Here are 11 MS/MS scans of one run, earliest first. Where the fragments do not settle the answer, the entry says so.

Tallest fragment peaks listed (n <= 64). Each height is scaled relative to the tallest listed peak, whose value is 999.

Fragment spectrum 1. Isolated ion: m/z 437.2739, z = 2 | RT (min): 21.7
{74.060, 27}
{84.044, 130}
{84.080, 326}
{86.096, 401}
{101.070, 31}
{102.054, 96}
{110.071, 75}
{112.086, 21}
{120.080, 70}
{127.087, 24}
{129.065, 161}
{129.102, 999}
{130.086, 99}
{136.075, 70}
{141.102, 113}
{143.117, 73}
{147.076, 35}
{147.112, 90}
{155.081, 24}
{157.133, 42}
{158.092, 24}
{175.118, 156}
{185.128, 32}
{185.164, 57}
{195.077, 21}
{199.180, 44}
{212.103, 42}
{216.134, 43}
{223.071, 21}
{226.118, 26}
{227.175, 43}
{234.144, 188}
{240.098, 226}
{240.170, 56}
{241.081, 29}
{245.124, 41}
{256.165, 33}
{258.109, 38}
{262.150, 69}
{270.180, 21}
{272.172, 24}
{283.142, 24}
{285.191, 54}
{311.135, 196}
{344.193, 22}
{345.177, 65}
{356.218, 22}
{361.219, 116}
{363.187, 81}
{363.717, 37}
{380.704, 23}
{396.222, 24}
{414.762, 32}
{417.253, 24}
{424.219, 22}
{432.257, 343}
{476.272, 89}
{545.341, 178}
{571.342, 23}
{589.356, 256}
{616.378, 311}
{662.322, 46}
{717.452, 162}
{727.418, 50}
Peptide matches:
- (cam)-VKLIESK (high)
Share of listed intensity explained: 51%; Backbone bonds with an ion: 6 of 6
Peak annotations: y1 (147.112) | y2 (234.144) | y3 (363.187) | y4 (476.272) | y5 (589.356) | y6 (717.452) | b2 (285.191) | y1-NH3 (130.086) | y2-H2O (216.134) | y3-H2O (345.177) | y5-H2O (571.342) | a1 (129.102) | internal LI-CO (199.180) | internal LI (227.175) | internal LIE (356.218) | E-H2O immonium (84.044) | K-NH3 immonium (84.080) | L/I immonium (86.096) | E immonium (102.054)

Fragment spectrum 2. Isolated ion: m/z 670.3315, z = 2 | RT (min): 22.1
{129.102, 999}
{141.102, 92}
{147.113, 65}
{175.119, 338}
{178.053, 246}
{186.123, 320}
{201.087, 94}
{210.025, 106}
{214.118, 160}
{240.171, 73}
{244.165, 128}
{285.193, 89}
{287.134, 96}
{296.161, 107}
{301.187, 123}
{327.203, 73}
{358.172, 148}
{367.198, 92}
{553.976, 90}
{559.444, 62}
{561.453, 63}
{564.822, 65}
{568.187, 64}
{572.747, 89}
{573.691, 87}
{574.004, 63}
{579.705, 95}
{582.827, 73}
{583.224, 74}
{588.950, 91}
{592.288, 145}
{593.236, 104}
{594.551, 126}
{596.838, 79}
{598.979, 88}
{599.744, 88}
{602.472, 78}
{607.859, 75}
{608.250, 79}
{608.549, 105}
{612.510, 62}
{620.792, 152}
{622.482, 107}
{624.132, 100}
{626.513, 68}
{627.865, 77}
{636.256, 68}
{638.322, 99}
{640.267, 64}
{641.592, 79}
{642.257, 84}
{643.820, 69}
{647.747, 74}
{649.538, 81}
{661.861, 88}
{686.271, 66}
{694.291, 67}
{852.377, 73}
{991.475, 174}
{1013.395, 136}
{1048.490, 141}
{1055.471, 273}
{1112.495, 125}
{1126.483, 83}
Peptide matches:
- (cam)-VKGEYDVTM(ox)PK (very low)
- VKGE(cam)YDVTM(ox)PK (very low)
- VKGEYD(cam)VTM(ox)PK (very low)
Peak annotations (top candidate): y1 (147.113) | y2 (244.165) | y5++ (296.161) | y9 (1055.471) | y10++ (592.288) | b2 (285.193) | y3-CH4SO (327.203) | y7-NH3 (852.377) | y9-CH4SO (991.475) | a1 (129.102)

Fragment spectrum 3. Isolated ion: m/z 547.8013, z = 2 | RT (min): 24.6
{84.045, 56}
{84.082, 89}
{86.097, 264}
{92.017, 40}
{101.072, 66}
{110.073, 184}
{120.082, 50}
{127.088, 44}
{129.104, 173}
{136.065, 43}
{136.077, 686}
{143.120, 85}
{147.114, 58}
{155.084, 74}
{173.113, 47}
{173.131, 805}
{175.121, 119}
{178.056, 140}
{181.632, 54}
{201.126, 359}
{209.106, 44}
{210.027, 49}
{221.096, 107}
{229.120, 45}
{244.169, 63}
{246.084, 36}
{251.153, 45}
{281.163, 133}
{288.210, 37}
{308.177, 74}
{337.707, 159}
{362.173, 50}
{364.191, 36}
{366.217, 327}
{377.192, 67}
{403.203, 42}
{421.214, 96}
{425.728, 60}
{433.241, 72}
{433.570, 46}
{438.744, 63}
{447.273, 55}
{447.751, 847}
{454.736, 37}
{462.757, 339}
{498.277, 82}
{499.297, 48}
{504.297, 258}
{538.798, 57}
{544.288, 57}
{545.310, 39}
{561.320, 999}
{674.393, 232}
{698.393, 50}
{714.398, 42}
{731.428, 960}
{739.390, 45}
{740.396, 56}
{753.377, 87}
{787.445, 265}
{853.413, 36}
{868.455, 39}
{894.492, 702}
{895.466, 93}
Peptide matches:
- SLYGLGGSK(cam)R (moderate)
Peak annotations: y1 (175.121) | y3 (447.273) | y4 (504.297) | y5 (561.320) | y5++ (281.163) | y6++ (337.707) | y7 (731.428) | y7++ (366.217) | y8 (894.492) | y8++ (447.751) | b2 (201.126) | b3 (364.191) | b4 (421.214) | y5-NH3 (544.288) | y7-NH3 (714.398) | y8-H2O++ (438.744) | b4-H2O (403.203) | a2 (173.131) | precursor-H2O++ (538.798) | internal YG (221.096) | L/I immonium (86.097) | Y immonium (136.077)

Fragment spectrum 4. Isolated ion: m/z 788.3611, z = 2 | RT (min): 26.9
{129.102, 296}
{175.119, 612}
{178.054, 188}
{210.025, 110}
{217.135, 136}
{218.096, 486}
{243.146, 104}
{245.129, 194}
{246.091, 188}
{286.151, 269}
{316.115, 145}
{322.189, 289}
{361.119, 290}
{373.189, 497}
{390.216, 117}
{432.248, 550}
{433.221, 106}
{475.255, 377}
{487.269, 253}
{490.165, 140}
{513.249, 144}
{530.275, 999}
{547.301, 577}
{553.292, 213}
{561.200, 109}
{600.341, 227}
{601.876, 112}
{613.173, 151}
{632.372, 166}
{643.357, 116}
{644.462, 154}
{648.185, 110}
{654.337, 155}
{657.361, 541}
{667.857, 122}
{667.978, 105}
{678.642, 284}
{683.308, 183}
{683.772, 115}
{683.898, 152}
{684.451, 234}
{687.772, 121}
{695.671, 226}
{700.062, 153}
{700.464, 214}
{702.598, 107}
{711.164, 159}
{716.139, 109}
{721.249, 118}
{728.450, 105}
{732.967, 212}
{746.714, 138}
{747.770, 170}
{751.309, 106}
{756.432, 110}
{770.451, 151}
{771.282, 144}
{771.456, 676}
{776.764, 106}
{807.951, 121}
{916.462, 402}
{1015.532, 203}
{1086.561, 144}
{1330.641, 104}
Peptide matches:
- (carb)-MADEAVC(cam)VGPAPTSK (moderate)
Peak annotations: y4 (432.248) | y6 (600.341) | y7 (657.361) | y8 (756.432) | y9 (916.462) | y10 (1015.532) | y11 (1086.561) | y13 (1330.641) | b2 (246.091) | b3 (361.119) | b4 (490.165) | b5 (561.200) | y1-H2O (129.102) | a2 (218.096) | internal ADE (316.115)

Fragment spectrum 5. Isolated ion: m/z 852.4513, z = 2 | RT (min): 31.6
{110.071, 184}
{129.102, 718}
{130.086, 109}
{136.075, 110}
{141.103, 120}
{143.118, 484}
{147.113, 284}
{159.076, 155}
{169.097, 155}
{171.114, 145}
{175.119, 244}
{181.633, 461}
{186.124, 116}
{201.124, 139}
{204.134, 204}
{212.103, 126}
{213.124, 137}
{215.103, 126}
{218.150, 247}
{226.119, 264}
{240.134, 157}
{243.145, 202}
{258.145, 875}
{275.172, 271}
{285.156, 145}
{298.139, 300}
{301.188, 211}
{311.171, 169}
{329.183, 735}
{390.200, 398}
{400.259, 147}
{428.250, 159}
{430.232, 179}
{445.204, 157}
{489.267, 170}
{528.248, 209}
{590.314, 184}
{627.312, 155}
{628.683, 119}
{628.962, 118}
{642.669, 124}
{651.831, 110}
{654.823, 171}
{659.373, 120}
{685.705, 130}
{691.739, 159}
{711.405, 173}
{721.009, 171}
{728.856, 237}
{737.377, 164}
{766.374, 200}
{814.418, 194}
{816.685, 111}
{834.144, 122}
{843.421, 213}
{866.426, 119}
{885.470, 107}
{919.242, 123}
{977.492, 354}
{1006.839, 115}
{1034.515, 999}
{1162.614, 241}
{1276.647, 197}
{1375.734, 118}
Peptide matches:
- TGVAVNKPAEFTVD(cam)AK (moderate)
Peak annotations: y1 (147.113) | y2 (218.150) | y3 (390.200) | y4 (489.267) | y5 (590.314) | y6 (737.377) | y7 (866.426) | y9 (1034.515) | y10 (1162.614) | y11 (1276.647) | y12 (1375.734) | b2 (159.076) | b3 (258.145) | b4 (329.183) | b5 (428.250) | y1-H2O (129.102) | y1-NH3 (130.086) | y2-NH3 (201.124) | b3-H2O (240.134) | b4-H2O (311.171) | a4 (301.188) | internal AVN (285.156) | internal PAE (298.139)

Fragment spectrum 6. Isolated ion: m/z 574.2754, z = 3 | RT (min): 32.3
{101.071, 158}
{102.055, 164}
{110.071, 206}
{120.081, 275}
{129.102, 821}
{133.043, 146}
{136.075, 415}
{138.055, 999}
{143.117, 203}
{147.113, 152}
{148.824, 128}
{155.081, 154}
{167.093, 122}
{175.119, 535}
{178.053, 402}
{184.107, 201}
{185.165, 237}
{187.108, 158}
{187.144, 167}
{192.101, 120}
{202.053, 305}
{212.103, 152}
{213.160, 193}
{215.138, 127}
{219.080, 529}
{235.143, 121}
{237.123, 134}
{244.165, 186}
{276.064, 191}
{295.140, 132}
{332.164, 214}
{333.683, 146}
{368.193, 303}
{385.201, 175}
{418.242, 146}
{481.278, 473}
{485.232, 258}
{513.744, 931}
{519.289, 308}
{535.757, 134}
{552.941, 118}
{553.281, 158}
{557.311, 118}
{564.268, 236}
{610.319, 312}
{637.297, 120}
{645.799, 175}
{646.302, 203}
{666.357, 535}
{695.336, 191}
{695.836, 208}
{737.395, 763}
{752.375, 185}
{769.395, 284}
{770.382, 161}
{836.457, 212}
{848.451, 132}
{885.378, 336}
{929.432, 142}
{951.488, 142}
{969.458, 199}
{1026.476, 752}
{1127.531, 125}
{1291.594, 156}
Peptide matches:
- AM(ox)LVYTPC(cam)H(cam)SLAER (low)
- AM(ox)LVYTPC(cam)HSLAE(cam)R (very low)
Peak annotations (top candidate): y1 (175.119) | y6 (769.395) | y6++ (385.201) | y7 (929.432) | y8 (1026.476) | y8++ (513.744) | y9 (1127.531) | y9++ (564.268) | y10++ (645.799) | b2 (219.080) | b3 (332.164) | b6 (695.336) | y6-NH3 (752.375) | b2-CH4SO (155.081) | precursor-CH4SO+++ (552.941) | E immonium (102.055) | H immonium (110.071) | C(cam) immonium (133.043) | Y immonium (136.075) | precursor-CH4SO+++ M+1 (553.281) | y10++ M+1 (646.302)

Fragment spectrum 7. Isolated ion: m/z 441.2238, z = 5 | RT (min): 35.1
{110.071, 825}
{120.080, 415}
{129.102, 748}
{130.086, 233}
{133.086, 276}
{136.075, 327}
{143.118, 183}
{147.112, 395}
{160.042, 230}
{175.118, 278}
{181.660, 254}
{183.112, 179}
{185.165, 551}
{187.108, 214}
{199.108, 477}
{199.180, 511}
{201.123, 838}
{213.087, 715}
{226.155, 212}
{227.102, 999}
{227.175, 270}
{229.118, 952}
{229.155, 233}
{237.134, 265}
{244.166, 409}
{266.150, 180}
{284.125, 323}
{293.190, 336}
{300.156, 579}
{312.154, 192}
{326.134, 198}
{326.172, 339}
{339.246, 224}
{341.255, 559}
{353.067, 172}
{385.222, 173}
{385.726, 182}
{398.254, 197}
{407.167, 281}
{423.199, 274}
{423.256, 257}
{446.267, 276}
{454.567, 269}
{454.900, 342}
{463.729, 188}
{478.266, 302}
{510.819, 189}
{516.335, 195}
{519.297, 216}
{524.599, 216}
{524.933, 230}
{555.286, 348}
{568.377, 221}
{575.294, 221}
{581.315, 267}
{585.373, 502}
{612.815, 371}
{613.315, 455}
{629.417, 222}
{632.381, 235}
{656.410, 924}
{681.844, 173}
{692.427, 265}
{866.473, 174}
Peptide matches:
- VEAPDVEVHGPDWHLKM(ox)PK picked at isotope +2 (very high)
Share of listed intensity explained: 42%; Backbone bonds with an ion: 10 of 18
Peak annotations: y1 (147.112) | y2 (244.166) | y4 (519.297) | y5 (632.381) | y6++ (385.222) | y7++ (478.266) | y10++ (612.815) | y11+++ (454.567) | b2 (229.118) | b3 (300.156) | y1-H2O (129.102) | y1-NH3 (130.086) | y2-H2O (226.155) | y7-CH4SO++ (446.267) | y9-H2O++ (575.294) | a2 (201.123) | internal APD (284.125) | internal PDV (312.154) | internal HGPD (407.167) | internal EVHG (423.199) | H immonium (110.071) | y6++ M+1 (385.726) | y11+++ M+1 (454.900) | y10++ M+1 (613.315)

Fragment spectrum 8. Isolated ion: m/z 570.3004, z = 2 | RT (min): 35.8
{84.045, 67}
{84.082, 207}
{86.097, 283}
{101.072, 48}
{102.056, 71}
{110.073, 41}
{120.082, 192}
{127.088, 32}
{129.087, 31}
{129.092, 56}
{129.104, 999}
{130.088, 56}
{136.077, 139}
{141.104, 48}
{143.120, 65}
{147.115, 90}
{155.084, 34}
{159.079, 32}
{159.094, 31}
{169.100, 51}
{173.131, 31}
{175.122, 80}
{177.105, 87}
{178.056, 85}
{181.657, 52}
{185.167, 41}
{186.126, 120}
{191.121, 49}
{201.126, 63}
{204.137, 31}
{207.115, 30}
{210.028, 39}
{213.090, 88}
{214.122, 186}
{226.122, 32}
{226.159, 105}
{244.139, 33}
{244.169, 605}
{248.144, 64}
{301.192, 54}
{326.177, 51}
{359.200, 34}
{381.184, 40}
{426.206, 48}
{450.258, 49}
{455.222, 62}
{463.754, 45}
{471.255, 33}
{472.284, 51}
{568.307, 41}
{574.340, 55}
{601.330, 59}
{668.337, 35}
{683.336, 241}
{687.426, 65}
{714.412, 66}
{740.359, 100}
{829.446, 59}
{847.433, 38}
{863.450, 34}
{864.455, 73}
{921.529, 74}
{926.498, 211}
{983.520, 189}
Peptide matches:
- (cam)-VGPDLELDPK (high)
Share of listed intensity explained: 67%; Backbone bonds with an ion: 9 of 9
Peak annotations: y1 (147.115) | y2 (244.169) | y3 (359.200) | y4 (472.284) | y5 (601.330) | y6 (714.412) | y7 (829.446) | y8 (926.498) | y8++ (463.754) | y9 (983.520) | b2 (214.122) | b4 (426.206) | b6 (668.337) | y1-NH3 (130.088) | y2-H2O (226.159) | a1 (129.104) | a2 (186.126) | internal GP-CO (127.088) | internal GP (155.084) | internal PD (213.090) | internal PDL (326.177) | internal PDLE (455.222) | internal DLEL (471.255) | internal PDLEL (568.307) | internal PDLELD (683.336) | E-H2O immonium (84.045) | K-NH3 immonium (84.082) | L/I immonium (86.097) | E immonium (102.056)

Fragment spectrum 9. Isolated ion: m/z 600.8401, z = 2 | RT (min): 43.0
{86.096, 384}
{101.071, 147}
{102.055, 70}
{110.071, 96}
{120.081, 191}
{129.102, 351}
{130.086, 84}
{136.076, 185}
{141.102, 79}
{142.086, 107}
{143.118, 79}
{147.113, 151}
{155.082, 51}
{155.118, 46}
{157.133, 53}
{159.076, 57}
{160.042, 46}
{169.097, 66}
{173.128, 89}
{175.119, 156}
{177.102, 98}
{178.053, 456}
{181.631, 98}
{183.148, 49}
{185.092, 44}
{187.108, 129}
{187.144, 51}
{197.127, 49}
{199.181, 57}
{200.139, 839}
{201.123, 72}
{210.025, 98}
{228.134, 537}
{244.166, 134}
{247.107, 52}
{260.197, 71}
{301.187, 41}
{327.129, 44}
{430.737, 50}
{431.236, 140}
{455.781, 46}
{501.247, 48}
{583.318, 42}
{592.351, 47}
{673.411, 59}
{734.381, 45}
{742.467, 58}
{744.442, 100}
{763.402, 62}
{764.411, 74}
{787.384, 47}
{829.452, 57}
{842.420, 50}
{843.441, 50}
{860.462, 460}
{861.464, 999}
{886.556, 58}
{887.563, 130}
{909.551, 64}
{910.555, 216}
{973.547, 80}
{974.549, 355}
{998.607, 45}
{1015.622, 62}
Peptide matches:
- (cam)-AVLPGSPIFSR (very low)
Peak annotations: y1 (175.119) | y7 (763.402) | y8 (860.462) | y8++ (430.737) | y9 (973.547) | b2 (228.134) | y8-NH3 (843.441) | a1 (101.071) | a2 (200.139) | L/I immonium (86.096) | F immonium (120.081)

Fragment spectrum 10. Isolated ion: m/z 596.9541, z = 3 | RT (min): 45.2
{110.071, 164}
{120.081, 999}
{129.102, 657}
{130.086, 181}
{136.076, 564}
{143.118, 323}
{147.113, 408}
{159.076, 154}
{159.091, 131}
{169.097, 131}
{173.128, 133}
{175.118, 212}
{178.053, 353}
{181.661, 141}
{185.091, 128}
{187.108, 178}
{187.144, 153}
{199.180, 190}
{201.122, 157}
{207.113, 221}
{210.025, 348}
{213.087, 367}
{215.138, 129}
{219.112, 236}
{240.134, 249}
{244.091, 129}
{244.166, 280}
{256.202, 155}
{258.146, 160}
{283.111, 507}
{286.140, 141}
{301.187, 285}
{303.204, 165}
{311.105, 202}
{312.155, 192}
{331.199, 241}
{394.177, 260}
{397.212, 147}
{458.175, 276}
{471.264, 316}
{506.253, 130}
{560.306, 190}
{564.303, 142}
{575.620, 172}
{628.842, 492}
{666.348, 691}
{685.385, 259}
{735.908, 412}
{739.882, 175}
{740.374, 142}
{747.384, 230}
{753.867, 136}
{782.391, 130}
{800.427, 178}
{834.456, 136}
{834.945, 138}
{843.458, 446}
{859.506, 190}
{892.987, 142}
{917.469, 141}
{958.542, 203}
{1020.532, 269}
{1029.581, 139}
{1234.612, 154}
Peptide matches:
- M(ox)YFPDVE(cam)FDIKSPK (very low)
- M(ox)YFPDVEFD(cam)IKSPK (very low)
- M(ox)YFPDVEFDIK(cam)SPK (very low)
Peak annotations (top candidate): y1 (147.113) | y2 (244.166) | y3 (331.199) | y8 (1020.532) | y9++ (560.306) | y11++ (666.348) | y12++ (739.882) | b2 (311.105) | b3 (458.175) | y1-H2O (129.102) | y1-NH3 (130.086) | b3-CH4SO (394.177) | a2 (283.111) | precursor-CH4SO+++ (575.620) | internal PDV (312.155) | F immonium (120.081) | Y immonium (136.076)

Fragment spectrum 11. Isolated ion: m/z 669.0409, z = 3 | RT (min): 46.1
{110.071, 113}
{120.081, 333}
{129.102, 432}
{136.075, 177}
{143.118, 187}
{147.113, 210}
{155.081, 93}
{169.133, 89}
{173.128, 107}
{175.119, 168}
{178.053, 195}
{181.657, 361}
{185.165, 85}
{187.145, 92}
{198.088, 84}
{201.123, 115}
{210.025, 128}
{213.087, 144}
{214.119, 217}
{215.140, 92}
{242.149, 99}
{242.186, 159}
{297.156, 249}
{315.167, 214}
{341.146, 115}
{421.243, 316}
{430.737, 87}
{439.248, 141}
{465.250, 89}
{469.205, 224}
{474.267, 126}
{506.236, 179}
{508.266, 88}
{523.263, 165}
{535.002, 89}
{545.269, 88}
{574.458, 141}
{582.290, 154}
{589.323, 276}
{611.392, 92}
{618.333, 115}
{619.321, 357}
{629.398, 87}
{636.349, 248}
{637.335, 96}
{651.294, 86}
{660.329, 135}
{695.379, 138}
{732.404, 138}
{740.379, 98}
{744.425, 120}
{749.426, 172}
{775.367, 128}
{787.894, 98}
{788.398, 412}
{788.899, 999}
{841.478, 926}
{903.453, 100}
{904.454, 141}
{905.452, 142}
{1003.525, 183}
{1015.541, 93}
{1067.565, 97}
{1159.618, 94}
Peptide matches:
- QSH(cam)LLLQSSLPDQQLLK (moderate)
Peak annotations: y1 (147.113) | y3++ (187.145) | y5 (629.398) | y6 (744.425) | y7 (841.478) | y7++ (421.243) | b4 (523.263) | b5 (636.349) | b6 (749.426) | b7++ (439.248) | y1-H2O (129.102) | y2-H2O (242.186) | b2-H2O (198.088) | b4-NH3 (506.236) | b5-H2O (618.333) | b5-NH3 (619.321) | b6-NH3 (732.404) | b7-NH3++ (430.737) | internal PDQ (341.146) | internal PDQQ (469.205) | internal PDQQL (582.290) | H immonium (110.071)

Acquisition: Sample species: Mus musculus. Sample conditions: material: keratinocytes; genotype: Cre-inducible TurboID-MAP3K1 transgenic. Proteolysis was carried out with trypsin. Instrument: Orbitrap Eclipse; fragmentation: HCD.